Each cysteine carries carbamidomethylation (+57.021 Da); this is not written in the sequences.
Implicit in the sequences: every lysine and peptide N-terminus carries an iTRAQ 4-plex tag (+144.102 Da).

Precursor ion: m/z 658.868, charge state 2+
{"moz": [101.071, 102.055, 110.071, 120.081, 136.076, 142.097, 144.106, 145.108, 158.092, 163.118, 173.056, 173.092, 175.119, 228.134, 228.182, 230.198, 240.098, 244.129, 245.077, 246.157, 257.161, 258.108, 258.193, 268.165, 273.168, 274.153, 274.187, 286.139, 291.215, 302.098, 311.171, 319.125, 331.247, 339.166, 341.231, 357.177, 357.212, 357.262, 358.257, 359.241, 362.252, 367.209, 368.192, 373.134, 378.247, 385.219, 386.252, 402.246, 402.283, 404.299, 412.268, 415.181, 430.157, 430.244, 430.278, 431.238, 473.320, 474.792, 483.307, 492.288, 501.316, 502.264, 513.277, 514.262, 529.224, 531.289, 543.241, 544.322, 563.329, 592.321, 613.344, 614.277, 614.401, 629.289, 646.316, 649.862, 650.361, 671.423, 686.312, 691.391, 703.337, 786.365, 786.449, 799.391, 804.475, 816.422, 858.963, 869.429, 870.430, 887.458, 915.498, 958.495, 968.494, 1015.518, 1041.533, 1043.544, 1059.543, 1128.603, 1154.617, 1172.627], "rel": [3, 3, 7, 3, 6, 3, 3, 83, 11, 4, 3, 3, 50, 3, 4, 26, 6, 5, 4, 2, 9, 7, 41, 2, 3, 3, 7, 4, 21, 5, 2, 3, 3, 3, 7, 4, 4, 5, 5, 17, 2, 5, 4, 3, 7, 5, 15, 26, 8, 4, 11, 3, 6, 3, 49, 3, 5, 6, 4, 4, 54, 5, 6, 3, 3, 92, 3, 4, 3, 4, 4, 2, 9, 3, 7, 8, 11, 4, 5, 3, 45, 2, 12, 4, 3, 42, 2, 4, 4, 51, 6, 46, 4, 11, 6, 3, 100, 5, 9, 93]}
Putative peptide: LTAALGDEQVR
Assignment confidence: very high
Mods: only the fixed ones; Chemical formula: C53[13C]3H97N16[15N]O19; Calculated monoisotopic mass: 1315.7218 Da; Matched intensity: 76%; Backbone bonds with an ion: 10 of 10; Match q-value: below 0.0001; Protein match: Dynein, axonemal, heavy chain 6 (Dnah6, E9Q0B6); Residues: 2962-2972; Protein's organism: Mus musculus; Residues whose order the peaks leave open: none
Assigned peaks: immonium Q (101.071) | immonium E (102.055) | cleaved tag (145.108) | y1-NH3 (158.092) | internal-GD (173.056) | internal-TA (173.092) | y1 (175.119) | internal-QV (228.134) | a1 (230.198) | internal-EQ-H2O (240.098) | internal-TAA (244.129) | internal-DE (245.077) | y2-NH3 (257.161) | internal-EQ (258.108) | b1 (258.193) | y2 (274.187) | internal-LGD (286.139) | internal-GDE (302.098) | a2 (331.247) | internal-EQV-H2O (339.166) | b2-H2O (341.231) | internal-EQV (357.177) | internal-TAAL (357.212) | b2 (359.241) | internal-DEQ (373.134) | y3-NH3 (385.219) | y3 (402.246) | a3 (402.283) | b3-H2O (412.268) | internal-LGDE (415.181) | internal-GDEQ (430.157) | b3 (430.278) | a4 (473.320) | b4-H2O (483.307) | b4 (501.316) | y4-H2O (513.277) | y4-NH3 (514.262) | y4 (531.289) | b5 (614.401) | y5-NH3 (629.289) | y5 (646.316) | prec-H2O++ (649.862) | prec-NH3++ (650.361) | b6 (671.423) | y6-NH3 (686.312) | y6 (703.337) | b7 (786.449) | y7-NH3 (799.391) | y7 (816.422) | y8-NH3 (870.430) | y8 (887.458) | b8 (915.498) | y9 (958.495) | y10-H2O (1041.533) | b9 (1043.544) | y10 (1059.543)

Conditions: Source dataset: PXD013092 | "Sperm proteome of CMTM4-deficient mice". Sample organism: Mus musculus. Recorded for this sample: material: sperm; itraq mix: Cmtm4 knockout and wild type. Digested with trypsin. The mass spectrometer used for acquisition was Q Exactive.